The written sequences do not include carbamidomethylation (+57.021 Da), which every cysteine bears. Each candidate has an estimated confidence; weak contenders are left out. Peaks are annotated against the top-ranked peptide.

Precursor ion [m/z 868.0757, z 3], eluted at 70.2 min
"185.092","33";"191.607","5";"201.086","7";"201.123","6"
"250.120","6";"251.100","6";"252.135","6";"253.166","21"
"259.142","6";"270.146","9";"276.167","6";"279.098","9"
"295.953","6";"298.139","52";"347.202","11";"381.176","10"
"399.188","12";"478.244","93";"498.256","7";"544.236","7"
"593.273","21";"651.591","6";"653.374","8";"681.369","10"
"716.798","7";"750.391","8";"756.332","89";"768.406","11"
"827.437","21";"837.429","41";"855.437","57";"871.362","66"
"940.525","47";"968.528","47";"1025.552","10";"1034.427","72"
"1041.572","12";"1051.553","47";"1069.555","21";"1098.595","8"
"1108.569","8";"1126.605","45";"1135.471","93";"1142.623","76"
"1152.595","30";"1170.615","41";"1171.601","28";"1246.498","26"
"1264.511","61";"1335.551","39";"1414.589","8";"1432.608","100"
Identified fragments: 276.167 = y2 +TR | 347.202 = y3 +A | 478.244 = y4 +M | 593.273 = y5 +D | 756.332 = y6 +Y | 871.362 = y7 +D | 1034.427 = y8 +Y | 1135.471 = y9 +T | 1264.511 = y10 +E | 1335.551 = y11 +A | 1432.608 = y12 +P | 716.798 = y12 2+ | 681.369 = b5 | 768.406 = b6 +S | 855.437 = b7 +S | 968.528 = b8 +L | 1069.555 = b9 +T | 1170.615 = b10 +T | 259.142 = y2-NH3 | 1246.498 = y10-H2O | 1414.589 = y12-H2O | 253.166 = b2-NH3 | 750.391 = b6-H2O | 837.429 = b7-H2O | 1051.553 = b9-H2O | 1152.595 = b10-H2O | 653.374 = a5 | 827.437 = a7 | 940.525 = a8 | 1041.572 = a9 | 1142.623 = a10 | 201.086 = int. AE | 201.123 = int. SL | 252.135 = int. TPA-H2O | 270.146 = int. TPA | 279.098 = int. YD | 298.139 = int. PAE | 399.188 = int. TPAE
Sequence: IRFTYSSLTTPAETYDYDMATR (confidence 0.99)
Modifications: none
Molecular formula: C115H172N28O39S
Precursor mass error: -0.2 ppm
Intensity explained: 87%
Bond coverage: 16 of 21
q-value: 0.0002
Precursor neutral mass: 2601.205 Da
Order not fixed by the main ion series: I1-Y5, T21-R22

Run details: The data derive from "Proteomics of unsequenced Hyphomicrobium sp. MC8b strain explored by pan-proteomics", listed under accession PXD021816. The biological material was derived from Hyphomicrobium sp. MC8b. Conditions of this sample: strain: MC8b; material: cells; medium: mineral minimal medium; time: exponential phase; genome: PRJEB40967. The proteins were cleaved with trypsin. The instrument in this experiment was Q Exactive HF.